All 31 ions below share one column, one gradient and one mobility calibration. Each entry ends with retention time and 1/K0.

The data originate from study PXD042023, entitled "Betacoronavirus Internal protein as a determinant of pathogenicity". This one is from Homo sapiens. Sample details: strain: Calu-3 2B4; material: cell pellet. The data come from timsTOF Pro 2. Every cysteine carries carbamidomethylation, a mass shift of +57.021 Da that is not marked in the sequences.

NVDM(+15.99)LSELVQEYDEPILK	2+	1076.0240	50.5	1.193
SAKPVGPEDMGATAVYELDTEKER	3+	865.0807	35.1	1.121
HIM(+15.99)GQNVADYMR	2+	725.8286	22.5	0.959
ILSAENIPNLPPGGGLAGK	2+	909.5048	41.1	1.121
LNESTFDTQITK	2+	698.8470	28.8	0.945
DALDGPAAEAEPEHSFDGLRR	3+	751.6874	32.2	0.912
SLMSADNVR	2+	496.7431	20.0	0.818
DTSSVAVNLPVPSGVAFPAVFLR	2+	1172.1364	55.9	1.255
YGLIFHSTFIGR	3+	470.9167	39.8	0.764
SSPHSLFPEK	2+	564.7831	18.1	0.860
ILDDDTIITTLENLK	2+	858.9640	53.1	1.083
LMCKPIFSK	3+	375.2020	22.0	0.737
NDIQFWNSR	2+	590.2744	33.4	0.880
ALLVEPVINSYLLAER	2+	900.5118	51.0	1.132
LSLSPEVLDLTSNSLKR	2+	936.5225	43.3	1.257
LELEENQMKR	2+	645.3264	41.9	0.971
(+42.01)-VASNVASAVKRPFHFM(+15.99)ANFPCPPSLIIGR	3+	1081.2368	48.5	1.071
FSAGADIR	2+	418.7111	18.7	0.770
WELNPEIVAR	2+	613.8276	40.1	0.914
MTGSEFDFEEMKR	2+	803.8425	31.9	1.024
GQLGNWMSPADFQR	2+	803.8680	41.2	1.013
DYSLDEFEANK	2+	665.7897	35.7	0.907
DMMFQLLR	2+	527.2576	46.5	0.852
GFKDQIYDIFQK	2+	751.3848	41.3	1.010
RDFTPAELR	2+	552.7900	21.3	0.883
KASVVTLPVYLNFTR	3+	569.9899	44.0	0.814
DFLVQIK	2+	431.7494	38.1	0.791
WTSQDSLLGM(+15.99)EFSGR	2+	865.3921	40.1	1.053
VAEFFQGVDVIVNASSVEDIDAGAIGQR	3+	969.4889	53.2	1.131
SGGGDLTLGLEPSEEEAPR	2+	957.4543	37.5	1.108
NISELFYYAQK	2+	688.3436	41.7	0.966